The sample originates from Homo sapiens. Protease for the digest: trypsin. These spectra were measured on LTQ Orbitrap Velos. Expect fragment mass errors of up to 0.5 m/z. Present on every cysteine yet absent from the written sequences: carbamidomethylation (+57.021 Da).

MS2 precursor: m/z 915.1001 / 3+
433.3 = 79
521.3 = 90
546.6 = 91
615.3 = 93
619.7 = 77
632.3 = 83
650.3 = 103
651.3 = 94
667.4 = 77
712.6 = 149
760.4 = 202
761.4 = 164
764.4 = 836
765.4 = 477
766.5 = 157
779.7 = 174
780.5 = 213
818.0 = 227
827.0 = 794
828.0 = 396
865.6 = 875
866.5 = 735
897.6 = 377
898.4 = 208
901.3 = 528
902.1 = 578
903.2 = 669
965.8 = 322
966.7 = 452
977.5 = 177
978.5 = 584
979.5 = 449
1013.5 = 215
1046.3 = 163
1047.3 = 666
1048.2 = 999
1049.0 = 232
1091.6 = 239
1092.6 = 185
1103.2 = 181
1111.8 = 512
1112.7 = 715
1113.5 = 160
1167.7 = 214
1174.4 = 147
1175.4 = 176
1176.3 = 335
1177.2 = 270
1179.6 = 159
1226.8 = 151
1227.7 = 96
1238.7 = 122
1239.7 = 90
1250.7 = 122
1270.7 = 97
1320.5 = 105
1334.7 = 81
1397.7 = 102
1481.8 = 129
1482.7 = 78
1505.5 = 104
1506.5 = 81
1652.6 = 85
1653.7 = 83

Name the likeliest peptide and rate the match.
FGSTQEYEACFGQFILTPHIMTR(+10.01) (99%)

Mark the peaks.
- 433.3: y7^2+
- 521.3: b5
- 546.6: y9^2+
- 619.7: y10^2+
- 632.3: b6-18
- 650.3: b6
- 667.4: y5
- 712.6: y12^2+
- 764.4: y6
- 765.4: y6 isotope
- 818.0: b14-18^2+ or y20^3+
- 827.0: b14^2+
- 865.6: y7
- 901.3: y15^2+
- 965.8: y16^2+
- 978.5: y8
- 979.5: y8 isotope
- 1013.5: b9
- 1047.3: y17^2+
- 1091.6: y9
- 1092.6: y9 isotope
- 1103.2: y18-18^2+
- 1111.8: y18^2+
- 1176.3: y19^2+
- 1226.8: y20^2+
- 1238.7: y10
- 1239.7: y10 isotope
- 1320.5: b11
- 1505.5: b13
- 1506.5: b13 isotope
- 1652.6: b14
- 1653.7: b14 isotope

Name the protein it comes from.
Multifunctional protein CAD (CAD, P27708), residues 2152 to 2174.